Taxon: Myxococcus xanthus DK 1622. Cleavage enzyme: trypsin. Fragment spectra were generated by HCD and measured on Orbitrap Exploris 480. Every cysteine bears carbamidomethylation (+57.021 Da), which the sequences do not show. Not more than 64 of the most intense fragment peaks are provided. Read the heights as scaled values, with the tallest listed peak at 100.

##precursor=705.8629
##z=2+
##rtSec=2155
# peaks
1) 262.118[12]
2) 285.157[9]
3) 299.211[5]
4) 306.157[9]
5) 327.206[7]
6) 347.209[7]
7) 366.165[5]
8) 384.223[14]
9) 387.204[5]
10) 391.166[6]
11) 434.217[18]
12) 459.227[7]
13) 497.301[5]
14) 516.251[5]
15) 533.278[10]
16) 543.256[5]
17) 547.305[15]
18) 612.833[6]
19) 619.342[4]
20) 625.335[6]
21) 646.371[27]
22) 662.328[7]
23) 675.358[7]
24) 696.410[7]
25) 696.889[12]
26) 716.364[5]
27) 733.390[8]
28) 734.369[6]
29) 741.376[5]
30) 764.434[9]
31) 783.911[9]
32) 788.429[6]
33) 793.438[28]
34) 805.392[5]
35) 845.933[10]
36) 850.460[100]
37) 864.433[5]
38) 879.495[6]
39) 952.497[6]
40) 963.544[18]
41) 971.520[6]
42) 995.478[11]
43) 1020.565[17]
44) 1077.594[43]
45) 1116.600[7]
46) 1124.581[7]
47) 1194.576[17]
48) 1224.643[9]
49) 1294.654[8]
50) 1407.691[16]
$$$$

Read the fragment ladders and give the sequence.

Precursor m/z 705.8629 at 2+ works out to 1409.711 Da neutral mass.

Here is the y series, read from the C-terminus and starting from water plus a proton (19.018):
y2 306.157: +287.139 = possibly M + R, or T + W
y3 434.217: +128.060 = Q
y4 547.305: +113.088 = L/I
y5 646.371: +99.066 = V
y6 793.438: +147.067 = F
y7 850.460: +57.022 = G
y8 963.544: +113.084 = L/I
y9 1020.565: +57.021 = G
y10 1077.594: +57.029 = G
y11 1224.643: +147.049 = F
Delta (MH+ - last y): 186.08 = possibly W, or A + D, or E + G

b series from the N-terminal end, starting value H+ (1.007):
b? 391.166: +390.159 = residues left unassigned
b? 864.433: +473.267 = residues left unassigned

Result: <gap 186.08>FGGLGFVLQ<gap 287.139>, incomplete where a mass is shown. Mass does not tell L from I, so L stands for either.

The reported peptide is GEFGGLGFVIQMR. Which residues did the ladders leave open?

GE accounts for the 186.08 gap (calc. 186.064).
MR accounts for the 287.139 gap (calc. 287.142).
Its calculated mass is 1409.713 Da, and the precursor gives 1409.711.

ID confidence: high
Labelled peaks:
850.460	y7
1077.594	y10
793.438	y6
646.371	y5
963.544	y8
434.217	y3
1020.565	y9
547.305	y4
262.118	int. FGG
285.157	int. GGLG
306.157	y2
1224.643	y11
391.166	b4
612.833	y11^2
864.433	b9
543.256	b6-H2O